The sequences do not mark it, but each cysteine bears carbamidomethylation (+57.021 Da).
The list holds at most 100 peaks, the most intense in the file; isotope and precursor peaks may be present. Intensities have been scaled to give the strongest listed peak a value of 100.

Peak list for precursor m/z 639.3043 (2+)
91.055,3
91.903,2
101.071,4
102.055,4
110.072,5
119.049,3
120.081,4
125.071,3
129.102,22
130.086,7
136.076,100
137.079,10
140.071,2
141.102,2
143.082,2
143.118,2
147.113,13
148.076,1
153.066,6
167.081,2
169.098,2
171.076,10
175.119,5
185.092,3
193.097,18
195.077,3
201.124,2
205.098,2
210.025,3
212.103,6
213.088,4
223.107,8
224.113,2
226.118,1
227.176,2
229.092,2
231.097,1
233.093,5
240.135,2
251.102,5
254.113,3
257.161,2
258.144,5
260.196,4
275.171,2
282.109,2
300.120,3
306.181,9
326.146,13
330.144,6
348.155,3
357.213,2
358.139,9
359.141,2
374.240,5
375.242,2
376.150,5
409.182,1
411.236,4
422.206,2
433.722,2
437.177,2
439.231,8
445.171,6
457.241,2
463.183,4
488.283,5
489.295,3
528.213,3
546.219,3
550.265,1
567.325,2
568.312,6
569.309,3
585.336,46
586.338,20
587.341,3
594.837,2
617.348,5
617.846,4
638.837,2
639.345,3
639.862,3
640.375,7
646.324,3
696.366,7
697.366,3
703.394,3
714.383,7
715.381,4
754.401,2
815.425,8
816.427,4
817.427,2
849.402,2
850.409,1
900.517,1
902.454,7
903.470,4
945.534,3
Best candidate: (-17.03)-QTYSTEPNNLK (0.99)
Elemental formula: C55H84N14O21
Calculated mass: 1276.5935 Da
Precursor mass error: +0.4 ppm
Share of listed intensity explained: 67%
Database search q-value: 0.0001
From protein: Large ribosomal subunit protein eL28 (RPL28, P46779)
Location: 23-33
Observed mass: 1276.594 Da
Residues the ladder does not order: Q1-T2
Ions assigned: y1 +K (147.113) | y2 +L (260.196) | y3 +N (374.240) | y4 +N (488.283) | y5 +P (585.336) | y6 +E (714.383) | y7 +T (815.425) | y8 +S (902.454) | b2 +(-17.03)-QT (213.088) | b3 +Y (376.150) | b4 +S (463.183) | y1-H2O (129.102) | y1-NH3 (130.086) | y3-NH3 (357.213) | y5-NH3 (568.312) | y6-H2O (696.366) | b2-H2O (195.077) | b3-H2O (358.139) | b4-H2O (445.171) | b5-H2O (546.219) | a2 (185.092) | a3 (348.155) | PN internal (212.103) | YS-CO internal (223.107) | NN internal (229.092) | TE internal (231.097) | YS-H2O internal (233.093) | YS internal (251.102) | PNN internal (326.146) | PNNL internal (439.231) | imm(Q) (101.071) | imm(E) (102.055) | imm(Y) (136.076) | imm(Y) iso1 (137.079) | YS-CO internal iso1 (224.113) | b3-H2O iso1 (359.141) | y3 iso1 (375.242) | y5 iso1 (586.338) | y5 iso2 (587.341) | y6-H2O iso1 (697.366) | y6 iso1 (715.381) | y7 iso1 (816.427) | y7 iso2 (817.427)

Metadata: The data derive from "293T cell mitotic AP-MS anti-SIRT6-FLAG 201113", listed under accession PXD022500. Origin (species): Homo sapiens. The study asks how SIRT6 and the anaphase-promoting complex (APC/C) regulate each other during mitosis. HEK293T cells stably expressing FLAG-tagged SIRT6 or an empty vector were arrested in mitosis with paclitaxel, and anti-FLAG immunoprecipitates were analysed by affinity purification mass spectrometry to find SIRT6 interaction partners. Experimental condition: strain: HEK293T; material: cells; treatment: paclitaxel (mitotic arrest); time: mitosis; medium: DMEM with 10% fetal bovine serum; extract: anti-FLAG immunoprecipitation, in-gel digest. Proteins were cut into peptides with trypsin. These are HCD spectra acquired on Q Exactive HF.